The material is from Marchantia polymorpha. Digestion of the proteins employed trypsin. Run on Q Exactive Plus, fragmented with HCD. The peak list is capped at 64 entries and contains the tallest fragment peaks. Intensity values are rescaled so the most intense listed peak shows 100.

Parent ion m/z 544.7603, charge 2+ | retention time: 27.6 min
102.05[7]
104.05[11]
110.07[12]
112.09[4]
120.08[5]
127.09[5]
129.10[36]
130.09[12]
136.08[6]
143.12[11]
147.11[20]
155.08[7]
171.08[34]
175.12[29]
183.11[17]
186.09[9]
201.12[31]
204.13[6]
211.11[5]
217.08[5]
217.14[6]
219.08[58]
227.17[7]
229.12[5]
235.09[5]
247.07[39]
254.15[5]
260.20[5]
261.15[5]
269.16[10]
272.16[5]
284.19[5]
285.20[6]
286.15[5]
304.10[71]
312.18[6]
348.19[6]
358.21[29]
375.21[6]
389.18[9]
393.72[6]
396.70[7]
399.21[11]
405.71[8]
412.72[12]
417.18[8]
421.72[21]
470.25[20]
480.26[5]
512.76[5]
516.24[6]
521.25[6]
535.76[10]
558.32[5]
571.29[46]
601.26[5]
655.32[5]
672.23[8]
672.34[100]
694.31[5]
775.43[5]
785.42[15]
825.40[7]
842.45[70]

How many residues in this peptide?
Residues: 10.

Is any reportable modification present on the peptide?
None.

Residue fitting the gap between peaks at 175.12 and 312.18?
That is a gap of 137.06, so it matches histidine (H) (residue mass 137.06).

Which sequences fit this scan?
{"DMGLTTASHR": "99%"}

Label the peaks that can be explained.
y1: 175.12
y2: 312.18
y3: 399.21
y4: 470.25
y5: 571.29
y5^2: 286.15
y6: 672.34
y7: 785.42
y8: 842.45
y8^2: 421.72
b2: 247.07
b3: 304.10
b4: 417.18
y6-17: 655.32
y8-18^2: 412.72
b6-18: 601.26
a2: 219.08
a4: 389.18
precursor-18^2: 535.76
internal-GLT-18: 254.15
internal-GLT: 272.16
imm M: 104.05
imm H: 110.07
imm R-17: 112.09

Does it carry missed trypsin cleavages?
No site was missed.

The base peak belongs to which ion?
That peak, m/z 672.34, is y6: the last 6 residues (TTASHR), charge 1+.

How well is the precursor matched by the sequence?
The calculated m/z equals 544.7613; accordingly, the error equals -1.8 ppm.

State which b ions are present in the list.
b2, b3 and b4.